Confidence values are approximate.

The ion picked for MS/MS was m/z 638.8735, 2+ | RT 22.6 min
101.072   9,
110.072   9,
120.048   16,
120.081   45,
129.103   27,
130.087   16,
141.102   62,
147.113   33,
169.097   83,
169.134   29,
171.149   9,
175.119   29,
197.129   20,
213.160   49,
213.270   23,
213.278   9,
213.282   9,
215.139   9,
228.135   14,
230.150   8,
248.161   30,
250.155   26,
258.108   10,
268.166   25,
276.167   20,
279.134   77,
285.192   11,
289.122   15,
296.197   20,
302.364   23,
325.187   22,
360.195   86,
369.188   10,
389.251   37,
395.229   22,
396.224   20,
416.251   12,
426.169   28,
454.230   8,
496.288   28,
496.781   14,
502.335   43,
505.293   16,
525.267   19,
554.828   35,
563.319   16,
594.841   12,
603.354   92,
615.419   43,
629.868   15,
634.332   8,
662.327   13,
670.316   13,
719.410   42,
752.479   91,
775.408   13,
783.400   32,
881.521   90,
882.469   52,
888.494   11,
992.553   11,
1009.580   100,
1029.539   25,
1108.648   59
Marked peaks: 101.072 Q immonium | 110.072 H immonium | 141.102 a2 | 169.097 b2 | 169.134 int. PV-CO | 175.119 y1 | 197.129 int. PV | 215.139 int. LT | 228.135 int. VQ | 250.155 b3-H2O | 258.108 int. QE | 268.166 b3 | 276.167 y2 | 325.187 int. PVQ | 389.251 y3 | 396.224 b4 | 454.230 int. PVQE | 496.288 y8-H2O 2+ | 496.781 y8-NH3 2+ | 502.335 y4 | 505.293 y8 2+ | 525.267 b5 | 554.828 y9 2+ | 594.841 y10-NH3 2+ | 603.354 y10 2+ | 615.419 y5 | 629.868 prec-H2O 2+ | 634.332 a6 | 662.327 b6 | 752.479 y6 | 775.408 b7 | 881.521 y7 | 888.494 b8 | 992.553 y8-NH3 | 1009.580 y8 | 1108.648 y9
Hits:
  APVQEHLLLTR | 0.99
Modifications: none | Intensity explained: 60% | Backbone bonds with an ion: 10 of 10 | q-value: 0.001 | From protein: Septum site-determining protein MinD (minD, A0A2S6EY78) | Location: 171-181 | Organism: Legionella pneumophila | Observed mass: 1275.732 Da | Residues the ladder does not order: none

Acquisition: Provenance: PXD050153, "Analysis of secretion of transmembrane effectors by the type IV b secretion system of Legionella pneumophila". The analysed material came from Legionella pneumophila. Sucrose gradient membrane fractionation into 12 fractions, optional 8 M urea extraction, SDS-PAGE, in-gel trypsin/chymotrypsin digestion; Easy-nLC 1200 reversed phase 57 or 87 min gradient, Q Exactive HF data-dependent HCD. Peptides were generated by digestion with trypsin. MS2 fragmentation method: HCD.